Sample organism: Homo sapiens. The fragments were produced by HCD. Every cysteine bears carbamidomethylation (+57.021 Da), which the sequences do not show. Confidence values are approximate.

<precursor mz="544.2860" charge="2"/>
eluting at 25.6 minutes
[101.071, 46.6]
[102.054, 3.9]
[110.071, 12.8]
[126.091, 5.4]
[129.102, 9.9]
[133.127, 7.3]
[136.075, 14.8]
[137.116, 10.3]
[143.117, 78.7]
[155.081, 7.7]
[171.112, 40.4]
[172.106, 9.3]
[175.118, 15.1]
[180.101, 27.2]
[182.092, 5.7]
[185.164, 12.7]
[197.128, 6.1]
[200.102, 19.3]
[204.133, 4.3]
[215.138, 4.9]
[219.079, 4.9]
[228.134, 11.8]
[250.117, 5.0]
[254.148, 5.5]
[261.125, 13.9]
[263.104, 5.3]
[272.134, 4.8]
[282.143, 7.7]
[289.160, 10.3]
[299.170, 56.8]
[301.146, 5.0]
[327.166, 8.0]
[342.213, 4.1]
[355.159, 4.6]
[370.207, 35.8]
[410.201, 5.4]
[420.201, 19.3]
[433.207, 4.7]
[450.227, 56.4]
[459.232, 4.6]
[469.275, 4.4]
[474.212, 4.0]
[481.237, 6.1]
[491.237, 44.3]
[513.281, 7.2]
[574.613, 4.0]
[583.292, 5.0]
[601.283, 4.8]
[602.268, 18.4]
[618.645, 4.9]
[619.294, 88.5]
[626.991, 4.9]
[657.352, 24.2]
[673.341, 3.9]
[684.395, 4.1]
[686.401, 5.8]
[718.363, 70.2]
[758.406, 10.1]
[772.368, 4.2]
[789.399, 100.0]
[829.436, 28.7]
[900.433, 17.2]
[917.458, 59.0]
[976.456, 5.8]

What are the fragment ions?
175.12 y1+ +R; 289.16 y2+ +N; 420.20 y3+ +M; 491.24 y4+ +A; 619.29 y5+ +Q; 718.36 y6+ +V; 789.40 y7+ +A; 917.46 y8+ +Q; 459.23 y8++; 171.11 b2+ +AV; 299.17 b3+ +Q; 370.21 b4+ +A; 469.28 b5+ +V; 272.13 y2-NH3+; 474.21 y4-NH3+; 602.27 y5-NH3+; 772.37 y7-NH3+; 900.43 y8-NH3+; 282.14 b3-NH3+; 143.12 a2+; 342.21 a4+; 172.11 int QA-CO; 200.10 int QA; 228.13 int VQ; 101.07 Imm-Q

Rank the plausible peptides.
1. AVQAVQAMNR [firm]

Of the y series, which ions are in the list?
y1, y2, y3, y4, y5, y6, y7 and y8.

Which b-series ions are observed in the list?
b2, b3, b4 and b5.